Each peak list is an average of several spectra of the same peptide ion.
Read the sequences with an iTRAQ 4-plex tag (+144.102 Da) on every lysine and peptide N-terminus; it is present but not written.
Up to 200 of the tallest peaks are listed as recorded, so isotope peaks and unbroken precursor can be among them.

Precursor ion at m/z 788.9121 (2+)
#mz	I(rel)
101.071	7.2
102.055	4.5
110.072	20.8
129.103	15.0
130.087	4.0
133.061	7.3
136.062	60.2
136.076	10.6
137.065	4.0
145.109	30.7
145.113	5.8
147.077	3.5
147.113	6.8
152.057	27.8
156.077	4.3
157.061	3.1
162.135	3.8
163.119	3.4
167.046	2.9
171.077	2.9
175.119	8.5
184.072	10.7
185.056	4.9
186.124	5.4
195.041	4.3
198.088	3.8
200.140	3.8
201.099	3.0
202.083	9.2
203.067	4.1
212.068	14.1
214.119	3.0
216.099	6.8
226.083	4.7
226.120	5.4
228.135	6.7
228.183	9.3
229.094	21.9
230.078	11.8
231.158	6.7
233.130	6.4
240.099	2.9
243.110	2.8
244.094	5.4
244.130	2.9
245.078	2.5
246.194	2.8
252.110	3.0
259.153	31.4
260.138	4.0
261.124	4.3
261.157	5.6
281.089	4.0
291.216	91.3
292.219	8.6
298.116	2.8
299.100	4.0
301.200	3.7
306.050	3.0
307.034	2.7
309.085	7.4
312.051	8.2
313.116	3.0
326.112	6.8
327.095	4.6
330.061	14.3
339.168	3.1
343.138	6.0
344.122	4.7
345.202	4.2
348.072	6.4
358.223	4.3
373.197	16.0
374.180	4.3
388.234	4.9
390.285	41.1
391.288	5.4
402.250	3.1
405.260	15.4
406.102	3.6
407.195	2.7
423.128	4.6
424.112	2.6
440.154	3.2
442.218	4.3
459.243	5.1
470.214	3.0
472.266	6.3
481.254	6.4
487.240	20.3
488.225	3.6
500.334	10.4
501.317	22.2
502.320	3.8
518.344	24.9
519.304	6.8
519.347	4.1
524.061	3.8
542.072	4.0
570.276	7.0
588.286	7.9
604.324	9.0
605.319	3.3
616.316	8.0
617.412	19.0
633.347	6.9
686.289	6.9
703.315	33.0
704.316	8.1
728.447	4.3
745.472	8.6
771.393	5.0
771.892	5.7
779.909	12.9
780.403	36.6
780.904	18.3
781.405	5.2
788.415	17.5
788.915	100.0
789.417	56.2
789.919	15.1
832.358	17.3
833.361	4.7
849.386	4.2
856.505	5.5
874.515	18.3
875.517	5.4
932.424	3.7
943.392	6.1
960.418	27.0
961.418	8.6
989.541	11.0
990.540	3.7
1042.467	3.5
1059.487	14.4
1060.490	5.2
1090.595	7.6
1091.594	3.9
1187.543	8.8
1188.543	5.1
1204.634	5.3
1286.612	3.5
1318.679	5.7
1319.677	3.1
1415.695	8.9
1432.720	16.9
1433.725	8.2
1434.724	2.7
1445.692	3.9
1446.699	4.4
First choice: NNNTDEQVQVK
Confidence: very strong, 99%
Calculated monoisotopic mass: 1575.8096 Da
Matched intensity: 60%
Stretches of unproven order: none
Fragment matches: {"101.071": "Q immonium", "102.055": "E immonium", "145.109": "whole tag", "198.088": "int(NT-H2O)", "200.140": "int(QV-CO)", "201.099": "int(NN-CO)", "216.099": "int(NT)", "228.135": "int(QV)", "229.094": "int(NN)", "231.158": "a_1", "245.078": "int(DE)", "259.153": "b_1", "291.216": "y_1", "292.219": "y_1 iso1", "345.202": "a_2", "373.197": "b_2", "390.285": "y_2", "391.288": "y_2 iso1", "459.243": "a_3", "470.214": "b_3-NH3", "487.240": "b_3", "500.334": "y_3-H2O", "501.317": "y_3-NH3", "502.320": "y_3-NH3 iso1", "518.344": "y_3", "519.347": "y_3 iso1", "570.276": "b_4-H2O", "588.286": "b_4", "617.412": "y_4", "686.289": "b_5-NH3", "703.315": "b_5", "704.316": "b_5 iso1", "728.447": "y_5-NH3", "745.472": "y_5", "779.909": "p-H2O^2", "780.403": "p-NH3^2", "780.904": "p-NH3^2 iso1", "781.405": "p-NH3^2 iso2", "788.915": "p^2", "789.417": "p^2 iso1", "789.919": "p^2 iso2", "832.358": "b_6", "833.361": "b_6 iso1", "856.505": "y_6-H2O", "874.515": "y_6", "875.517": "y_6 iso1", "932.424": "a_7", "943.392": "b_7-NH3", "960.418": "b_7", "961.418": "b_7 iso1", "989.541": "y_7", "990.540": "y_7 iso1", "1042.467": "b_8-NH3", "1059.487": "b_8", "1060.490": "b_8 iso1", "1090.595": "y_8", "1091.594": "y_8 iso1", "1187.543": "b_9", "1188.543": "b_9 iso1", "1204.634": "y_9", "1286.612": "b_10", "1318.679": "y_10", "1319.677": "y_10 iso1"}

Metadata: The sample comes from Plasmodium falciparum. Frag. method: HCD.